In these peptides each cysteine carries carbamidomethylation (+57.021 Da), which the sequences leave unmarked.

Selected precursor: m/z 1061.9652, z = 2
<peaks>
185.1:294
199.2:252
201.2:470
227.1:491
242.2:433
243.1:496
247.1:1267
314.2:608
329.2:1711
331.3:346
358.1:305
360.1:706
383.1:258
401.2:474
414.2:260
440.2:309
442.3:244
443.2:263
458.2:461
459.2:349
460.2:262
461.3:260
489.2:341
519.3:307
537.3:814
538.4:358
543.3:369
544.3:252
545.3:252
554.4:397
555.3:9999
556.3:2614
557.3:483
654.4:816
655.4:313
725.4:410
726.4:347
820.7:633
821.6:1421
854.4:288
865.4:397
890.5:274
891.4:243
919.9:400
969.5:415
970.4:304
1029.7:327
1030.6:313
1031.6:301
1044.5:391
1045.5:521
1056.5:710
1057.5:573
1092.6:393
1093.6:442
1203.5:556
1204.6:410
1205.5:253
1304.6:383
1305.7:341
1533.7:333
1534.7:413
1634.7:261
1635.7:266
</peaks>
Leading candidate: MDIETNDTFSDEAVPESSK[+8.0142]
Probability correct: 0.99
Lower-ranked matches: nothing close
Modified residues: a heavy SILAC label on K19
Chemical formula: C81[13C]6H135N19[15N]2O38S
Calculated monoisotopic mass: 2121.9140 Da
Cleavages seen: 15 of 18
Source protein: Nibrin (NBN, O60934)
Protein positions: 595-613
Organism: Homo sapiens
Observed mass: 2121.916 Da
Residues the ladder does not order: M1-D2, N6-D7, S18-K19
Interpreted peaks: y(5) (555.3), y(5) isotope (556.3), y(3) (329.2), b(2) (247.1), y(6) (654.4), y(5)-H2O (537.3), y(10) (1056.5), b(3) (360.1), y(10) isotope (1057.5), y(11) (1203.5), y(4) (458.2), y(2) (242.2), y(9) (969.5), y(7) (725.4), y(11) isotope (1204.6), y(12) (1304.6), b(4) (489.2), y(12) isotope (1305.7), y(14) (1533.7), y(6) isotope (655.4), y(4)-H2O (440.2), y(9) isotope (970.4), y(8) (854.4), y(15) isotope (1635.7), y(15) (1634.7)

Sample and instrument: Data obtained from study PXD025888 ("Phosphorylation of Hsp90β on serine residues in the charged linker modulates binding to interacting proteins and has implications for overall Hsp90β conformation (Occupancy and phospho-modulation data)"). This one is from Homo sapiens. Instrument | Orbitrap Fusion. Fragment masses are of low resolution, good to about 0.5 m/z.